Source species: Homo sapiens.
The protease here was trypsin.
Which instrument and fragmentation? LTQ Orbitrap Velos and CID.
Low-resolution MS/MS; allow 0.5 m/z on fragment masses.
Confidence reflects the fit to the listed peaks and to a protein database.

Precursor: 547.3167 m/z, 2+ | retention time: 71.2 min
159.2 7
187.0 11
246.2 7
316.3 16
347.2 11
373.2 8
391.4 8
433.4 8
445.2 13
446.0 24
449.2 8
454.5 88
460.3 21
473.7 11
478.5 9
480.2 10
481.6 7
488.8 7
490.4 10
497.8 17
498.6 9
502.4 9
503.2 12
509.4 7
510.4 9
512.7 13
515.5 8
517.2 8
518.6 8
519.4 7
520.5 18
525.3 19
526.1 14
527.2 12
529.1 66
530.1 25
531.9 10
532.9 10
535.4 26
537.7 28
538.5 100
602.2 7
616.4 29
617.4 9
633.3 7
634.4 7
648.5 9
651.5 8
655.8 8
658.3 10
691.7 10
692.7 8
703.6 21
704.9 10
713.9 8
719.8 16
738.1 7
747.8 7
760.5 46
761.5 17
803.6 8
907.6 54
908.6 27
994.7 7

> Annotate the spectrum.
a2: 159.2
b2: 187.0
y2: 246.2
y3: 347.2
b4-H2O: 373.2
b4: 391.4
y9(2+): 454.5
y4: 460.3
b6-H2O: 517.2
b6: 535.4
p-H2O(2+): 538.5
y6: 616.4
y6 isotope: 617.4
b7: 634.4
y7: 703.6
y8: 760.5
y8 isotope: 761.5
y9: 907.6
y9 isotope: 908.6
y10: 994.7

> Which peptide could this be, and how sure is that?
VSFGSGVLTVK (prob. 99%)

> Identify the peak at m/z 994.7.
m/z 994.7 is labelled y10, which refers to the last 10 residues (SFGSGVLTVK), charge 1+.

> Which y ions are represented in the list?
y2, y3, y4, y6, y7, y8, y9 and y10.